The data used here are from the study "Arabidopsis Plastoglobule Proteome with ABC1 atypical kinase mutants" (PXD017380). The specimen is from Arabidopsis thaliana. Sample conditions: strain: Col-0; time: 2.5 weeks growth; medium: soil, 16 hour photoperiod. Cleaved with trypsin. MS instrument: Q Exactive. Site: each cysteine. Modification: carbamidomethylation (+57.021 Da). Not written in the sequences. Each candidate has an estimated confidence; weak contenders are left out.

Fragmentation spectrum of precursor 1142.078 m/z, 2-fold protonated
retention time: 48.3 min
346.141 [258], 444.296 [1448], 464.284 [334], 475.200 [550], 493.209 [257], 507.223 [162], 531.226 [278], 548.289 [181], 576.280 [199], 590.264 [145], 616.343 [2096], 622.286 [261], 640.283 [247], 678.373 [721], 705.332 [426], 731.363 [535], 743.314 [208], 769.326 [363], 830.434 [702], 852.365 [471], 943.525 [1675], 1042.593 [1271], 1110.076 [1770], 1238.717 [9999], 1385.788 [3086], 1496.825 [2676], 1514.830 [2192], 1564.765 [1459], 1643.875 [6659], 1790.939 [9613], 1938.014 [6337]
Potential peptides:
  M[Oxidation]PTFFET[Formyl]FPVVLVDGDGIVR, probability 0.70
  MP[Oxidation]TFFET[Formyl]FPVVLVDGDGIVR, probability 0.20
The peaks do not settle the modification site.
Protein's organism: Arabidopsis thaliana
Identified fragments (best match): y4 at 444.296, y6 at 616.343, y7 at 731.363, y8 at 830.434, y9 at 943.525, y10 at 1042.593, y12 at 1238.717, y13 at 1385.788, y14 at 1514.830, y15 at 1643.875, y16 at 1790.939, y17 at 1938.014, b3 at 346.141, b4 at 493.209, b5 at 640.283, b6 at 769.326, y14-H2O at 1496.825, b4-H2O at 475.200, b5-CH4SO at 576.280, b6-CH4SO at 705.332, precursor-CH4SO^2+ at 1110.076, int. PTFFE at 622.286